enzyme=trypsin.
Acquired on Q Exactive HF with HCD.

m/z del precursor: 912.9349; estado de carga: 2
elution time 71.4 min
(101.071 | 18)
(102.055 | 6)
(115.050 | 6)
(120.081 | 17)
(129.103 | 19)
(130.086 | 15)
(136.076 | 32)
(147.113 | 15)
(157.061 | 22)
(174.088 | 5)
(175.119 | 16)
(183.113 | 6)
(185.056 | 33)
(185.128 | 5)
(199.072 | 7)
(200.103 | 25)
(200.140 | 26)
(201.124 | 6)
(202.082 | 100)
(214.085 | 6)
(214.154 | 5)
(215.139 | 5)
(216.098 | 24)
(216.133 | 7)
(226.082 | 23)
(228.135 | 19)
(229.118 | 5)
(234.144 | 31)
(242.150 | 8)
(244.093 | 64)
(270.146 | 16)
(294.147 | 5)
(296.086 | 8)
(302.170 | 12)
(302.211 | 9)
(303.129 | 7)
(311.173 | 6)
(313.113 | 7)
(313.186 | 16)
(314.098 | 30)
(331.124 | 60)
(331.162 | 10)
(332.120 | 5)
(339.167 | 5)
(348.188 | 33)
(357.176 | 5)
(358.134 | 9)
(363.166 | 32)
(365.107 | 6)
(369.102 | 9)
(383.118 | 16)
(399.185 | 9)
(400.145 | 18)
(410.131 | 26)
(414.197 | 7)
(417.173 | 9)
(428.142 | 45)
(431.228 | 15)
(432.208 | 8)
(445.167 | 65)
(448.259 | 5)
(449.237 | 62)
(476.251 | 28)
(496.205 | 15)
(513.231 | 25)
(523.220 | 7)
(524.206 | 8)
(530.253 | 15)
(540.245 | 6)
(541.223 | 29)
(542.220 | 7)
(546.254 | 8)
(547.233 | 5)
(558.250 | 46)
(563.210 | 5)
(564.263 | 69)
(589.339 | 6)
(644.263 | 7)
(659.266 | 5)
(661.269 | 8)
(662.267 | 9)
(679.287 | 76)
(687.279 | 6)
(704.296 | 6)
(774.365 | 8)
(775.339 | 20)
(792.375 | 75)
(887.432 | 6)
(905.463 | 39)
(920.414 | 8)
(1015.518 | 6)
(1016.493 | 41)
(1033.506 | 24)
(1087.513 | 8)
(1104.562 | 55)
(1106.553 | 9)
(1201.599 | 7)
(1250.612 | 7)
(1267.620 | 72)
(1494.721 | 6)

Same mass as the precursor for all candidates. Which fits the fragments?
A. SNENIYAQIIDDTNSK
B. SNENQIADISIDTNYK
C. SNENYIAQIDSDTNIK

A.

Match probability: 0.99
Fragment annotation: y1 (147.113), y2 (234.144), y3 (348.188), y4 (449.237), y5 (564.263), y6 (679.287), y7 (792.375), y8 (905.463), y10 (1104.562), y11 (1267.620), y13 (1494.721), b2 (202.082), b3 (331.124), b4 (445.167), b5 (558.250), b8 (920.414), b9 (1033.506), y1-H2O (129.103), y1-NH3 (130.086), y2-H2O (216.133), y3-NH3 (331.162), y4-H2O (431.228), y4-NH3 (432.208), y5-H2O (546.254), y5-NH3 (547.233), y6-H2O (661.269), y6-NH3 (662.267), y7-H2O (774.365), y8-H2O (887.432), y9-H2O (1015.518), y9-NH3 (1016.493), y10-NH3 (1087.513), y11-NH3 (1250.612), b2-NH3 (185.056), b3-H2O (313.113), b3-NH3 (314.098), b4-NH3 (428.142), b5-H2O (540.245), b5-NH3 (541.223), b6-NH3 (704.296), b7-NH3 (775.339), a2 (174.088), a3 (303.129), a4 (417.173), a5 (530.253), int AQ (200.103), int NI-CO (200.140), int ID-CO (201.124), int QI-CO (214.154), int TN (216.098), int NE-H2O (226.082), int NI (228.135), int ID (229.118), int QI (242.150), int NE (244.093), int AQI (313.186), int ENI-H2O (339.167), int ENI (357.176), int NEN (358.134), int YAQ (363.166), int IYAQ (476.251), Q immonium (101.071), E immonium (102.055), Y immonium (136.076)